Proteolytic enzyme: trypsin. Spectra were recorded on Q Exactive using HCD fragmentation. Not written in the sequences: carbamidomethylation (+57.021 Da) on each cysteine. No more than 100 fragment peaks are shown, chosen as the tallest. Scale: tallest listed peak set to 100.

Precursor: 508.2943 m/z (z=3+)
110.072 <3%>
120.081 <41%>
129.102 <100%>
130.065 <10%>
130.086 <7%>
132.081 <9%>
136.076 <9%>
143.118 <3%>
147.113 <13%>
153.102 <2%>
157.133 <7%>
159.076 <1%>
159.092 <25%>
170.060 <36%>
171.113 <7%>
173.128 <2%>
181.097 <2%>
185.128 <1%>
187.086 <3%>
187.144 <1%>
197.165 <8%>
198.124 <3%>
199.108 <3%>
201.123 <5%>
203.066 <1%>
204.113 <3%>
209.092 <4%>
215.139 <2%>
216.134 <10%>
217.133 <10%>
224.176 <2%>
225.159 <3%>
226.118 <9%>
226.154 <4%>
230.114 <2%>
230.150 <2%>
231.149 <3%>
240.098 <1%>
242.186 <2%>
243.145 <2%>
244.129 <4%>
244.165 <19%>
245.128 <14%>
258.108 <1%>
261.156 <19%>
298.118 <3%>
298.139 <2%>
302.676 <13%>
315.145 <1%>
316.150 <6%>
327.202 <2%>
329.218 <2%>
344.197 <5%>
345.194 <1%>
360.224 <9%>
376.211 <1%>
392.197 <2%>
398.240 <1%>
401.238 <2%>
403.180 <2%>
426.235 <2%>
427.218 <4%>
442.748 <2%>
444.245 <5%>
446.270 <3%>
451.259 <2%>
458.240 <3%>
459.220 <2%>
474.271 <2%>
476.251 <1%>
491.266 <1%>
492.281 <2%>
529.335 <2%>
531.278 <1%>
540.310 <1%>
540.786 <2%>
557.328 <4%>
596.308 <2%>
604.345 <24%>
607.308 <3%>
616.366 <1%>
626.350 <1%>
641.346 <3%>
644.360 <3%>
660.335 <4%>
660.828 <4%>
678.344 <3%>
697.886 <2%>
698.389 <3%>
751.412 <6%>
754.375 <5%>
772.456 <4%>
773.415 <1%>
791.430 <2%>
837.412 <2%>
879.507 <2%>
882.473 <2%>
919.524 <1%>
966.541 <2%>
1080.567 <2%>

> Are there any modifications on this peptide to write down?
None to report.

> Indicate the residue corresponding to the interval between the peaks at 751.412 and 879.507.
A residue mass of 128.095, that of lysine (K), matches the observed gap of 128.095.

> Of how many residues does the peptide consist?
Number of residues: 13.

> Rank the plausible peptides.
KLSDISKFPFVNK
Conf.: 99%

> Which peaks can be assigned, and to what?
y1 = 147.113, y2 = 261.156, y3 = 360.224, y5 = 604.345, y5 2+ = 302.676, y6 = 751.412, y6 2+ = 376.211, y7 = 879.507, y8 = 966.541, y11 2+ = 641.346, y12 2+ = 697.886, b2 = 242.186, b3 = 329.218, b4 = 444.245, b5 = 557.328, b6 = 644.360, b7 = 772.456, b8 = 919.524, y1-H2O = 129.102, y1-NH3 = 130.086, y2-H2O = 243.145, y2-NH3 = 244.129, b2-H2O = 224.176, b2-NH3 = 225.159, b4-H2O = 426.235, b4-NH3 = 427.218, b6-H2O = 626.350, b8-H2O 2+ = 451.259, a5 = 529.335, a6 = 616.366, LSD-H2O internal = 298.139, LSD internal = 316.150, PFV internal = 344.197, FPF internal = 392.197, SDIS internal = 403.180, PFVN internal = 458.240, FPFV internal = 491.266, Imm-F = 120.081, y12 2+ isotope = 698.389

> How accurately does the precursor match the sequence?
The m/z calculates to 508.2924, so the error is +3.6 ppm.

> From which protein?
Phenylacetate--CoA ligase (Cthe_2792, A3DJ62, Acetivibrio thermocellus), residues 57 to 69.

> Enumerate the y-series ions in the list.
y1, y2, y3, y5, y6, y7, y8, y11 and y12.

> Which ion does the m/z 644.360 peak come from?
m/z: 644.360 | Ion: b6 | Description: the first 6 residues (KLSDIS), charge 1+